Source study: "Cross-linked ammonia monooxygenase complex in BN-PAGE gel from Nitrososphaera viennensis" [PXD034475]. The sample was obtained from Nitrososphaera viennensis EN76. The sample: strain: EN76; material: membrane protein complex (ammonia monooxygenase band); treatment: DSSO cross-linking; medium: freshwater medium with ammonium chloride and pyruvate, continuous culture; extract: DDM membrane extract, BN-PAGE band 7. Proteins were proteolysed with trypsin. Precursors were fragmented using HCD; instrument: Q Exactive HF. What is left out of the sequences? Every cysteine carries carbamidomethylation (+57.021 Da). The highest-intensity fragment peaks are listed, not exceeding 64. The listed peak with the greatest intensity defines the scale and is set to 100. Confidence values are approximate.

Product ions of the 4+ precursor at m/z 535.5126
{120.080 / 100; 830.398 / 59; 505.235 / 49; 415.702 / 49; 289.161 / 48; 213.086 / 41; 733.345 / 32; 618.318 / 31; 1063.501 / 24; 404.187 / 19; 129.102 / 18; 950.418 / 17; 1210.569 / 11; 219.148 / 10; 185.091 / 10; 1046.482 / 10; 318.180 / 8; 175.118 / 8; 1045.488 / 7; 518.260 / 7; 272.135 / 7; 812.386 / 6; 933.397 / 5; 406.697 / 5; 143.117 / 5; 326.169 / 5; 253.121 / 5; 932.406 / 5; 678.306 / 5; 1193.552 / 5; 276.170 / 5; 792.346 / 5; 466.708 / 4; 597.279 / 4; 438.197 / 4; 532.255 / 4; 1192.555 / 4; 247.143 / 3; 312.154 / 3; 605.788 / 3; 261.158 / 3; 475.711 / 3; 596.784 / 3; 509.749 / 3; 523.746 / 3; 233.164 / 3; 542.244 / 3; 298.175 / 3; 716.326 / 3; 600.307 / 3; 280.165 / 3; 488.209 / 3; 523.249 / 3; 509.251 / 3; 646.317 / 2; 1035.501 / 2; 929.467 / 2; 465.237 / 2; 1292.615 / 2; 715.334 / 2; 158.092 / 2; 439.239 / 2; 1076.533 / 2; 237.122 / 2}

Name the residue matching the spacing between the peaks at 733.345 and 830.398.
Peak-to-peak difference 97.053; matches proline (P), residue mass 97.053.

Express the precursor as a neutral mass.
That works out to 2138.021 Da: (m/z − 1.00728) × 4.

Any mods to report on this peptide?
None.

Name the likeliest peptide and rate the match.
FKETGDNTGIFVPDITDNR
How sure: good, 95%
Also possible: KFETGDNTGIFVPDITDNR - speculative, 5%
The order of two neighbouring residues is in doubt.

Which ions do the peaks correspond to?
[(120.08, "Imm-F"), (830.40, "y7"), (505.24, "y4"), (415.70, "y7 2+"), (289.16, "y2"), (213.09, "internal PD"), (733.35, "y6"), (618.32, "y5"), (1063.50, "b10"), (404.19, "y3"), (950.42, "b9"), (1210.57, "b11"), (219.15, "internal FV-CO"), (185.09, "internal PD-CO"), (1046.48, "b10-NH3"), (318.18, "internal GIF"), (175.12, "y1"), (1045.49, "b10-H2O"), (272.14, "y2-NH3"), (812.39, "y7-H2O"), (933.40, "b9-NH3"), (406.70, "y7-H2O 2+"), (326.17, "internal PDI"), (253.12, "y4 2+"), (932.41, "b9-H2O"), (678.31, "b6"), (1193.55, "b11-NH3"), (276.17, "b2"), (792.35, "b7"), (466.71, "b9-H2O 2+"), (597.28, "b11-NH3 2+"), (438.20, "b8-H2O 2+"), (532.26, "b10 2+"), (1192.56, "b11-H2O"), (247.14, "internal FV"), (312.15, "internal VPD"), (605.79, "b11 2+"), (261.16, "internal IF"), (475.71, "b9 2+"), (596.78, "b11-H2O 2+"), (523.75, "b10-NH3 2+"), (233.16, "internal IF-CO"), (542.24, "internal PDITD"), (600.31, "y5-H2O"), (488.21, "y4-NH3"), (523.25, "b10-H2O 2+"), (646.32, "b12-H2O 2+"), (1035.50, "a10"), (929.47, "y8"), (465.24, "y8 2+"), (1292.62, "b12-NH3"), (715.33, "y6-H2O"), (158.09, "y1-NH3"), (1076.53, "y9")]

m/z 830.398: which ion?
The signal at m/z 830.398 corresponds to y7, namely the last 7 residues (PDITDNR), charge 1+.

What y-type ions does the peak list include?
y1, y2, y3, y4, y5, y6, y7, y8 and y9.

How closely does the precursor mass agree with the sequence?
Using the theoretical m/z of 535.5143, one obtains an error of -3.1 ppm.

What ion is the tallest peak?
Ion Imm-F is the peak at m/z 120.080: the immonium ion of phenylalanine.